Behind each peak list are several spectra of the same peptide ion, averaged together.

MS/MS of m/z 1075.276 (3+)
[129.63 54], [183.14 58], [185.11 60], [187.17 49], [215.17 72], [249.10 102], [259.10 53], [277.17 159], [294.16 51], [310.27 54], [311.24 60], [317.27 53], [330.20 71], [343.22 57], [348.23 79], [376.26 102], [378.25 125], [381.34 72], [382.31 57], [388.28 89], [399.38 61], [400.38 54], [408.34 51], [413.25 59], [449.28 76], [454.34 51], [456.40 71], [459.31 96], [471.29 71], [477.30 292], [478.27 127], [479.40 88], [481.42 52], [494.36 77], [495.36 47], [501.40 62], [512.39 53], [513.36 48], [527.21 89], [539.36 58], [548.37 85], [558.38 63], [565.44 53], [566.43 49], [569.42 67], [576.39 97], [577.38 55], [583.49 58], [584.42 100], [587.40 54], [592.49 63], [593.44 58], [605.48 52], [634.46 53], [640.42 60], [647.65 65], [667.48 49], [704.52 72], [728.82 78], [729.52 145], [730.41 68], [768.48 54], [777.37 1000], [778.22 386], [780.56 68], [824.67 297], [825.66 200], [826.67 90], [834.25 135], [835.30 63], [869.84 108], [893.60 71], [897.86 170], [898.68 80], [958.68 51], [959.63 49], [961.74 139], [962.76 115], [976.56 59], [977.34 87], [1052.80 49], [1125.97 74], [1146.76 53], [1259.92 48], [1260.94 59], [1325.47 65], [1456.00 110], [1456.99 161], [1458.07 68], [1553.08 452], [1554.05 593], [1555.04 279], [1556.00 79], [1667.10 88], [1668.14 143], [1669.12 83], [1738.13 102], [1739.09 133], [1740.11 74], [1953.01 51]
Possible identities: {"VTM[Oxidation]EVGADGVALITIANPPVNALHPIIIAGLK": 0.90}
Modifications: oxidation on M3; Formula: C146H247N37O42S; Theoretical neutral mass: 3222.8050 Da; Matched intensity: 46%; Bonds covered: 14 of 31; Residues whose order the peaks leave open: V1-M3, G6-A7, D8-I15, P19-V20, N21-L23, P25-I27, G30-K32
Annotation: b2-H2O at 183.14, y3 at 317.27, b3-H2O at 330.20, b3 at 348.23, y4 at 388.28, a4 at 449.28, b4-H2O at 459.31, b4 at 477.30, b4 iso1 at 478.27, y9 2+ at 481.42, y5 at 501.40, a5 at 548.37, b5-H2O at 558.38, b5 at 576.39, b7 at 704.52, y15 2+ at 777.37, y8 at 824.67, y8 iso1 at 825.66, y16 2+ at 834.25, y17 2+ at 869.84, y9 at 961.74, y12 at 1259.92, y25 2+ at 1260.94, y14 at 1456.00, y15 at 1553.08, y31-H2O 2+ at 1554.05, y16 at 1667.10, y17 at 1738.13, y17 iso1 at 1739.09

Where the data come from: This one is from Zea mays. Fragmentation was done with HCD. Fragment tolerance: 0.5 m/z.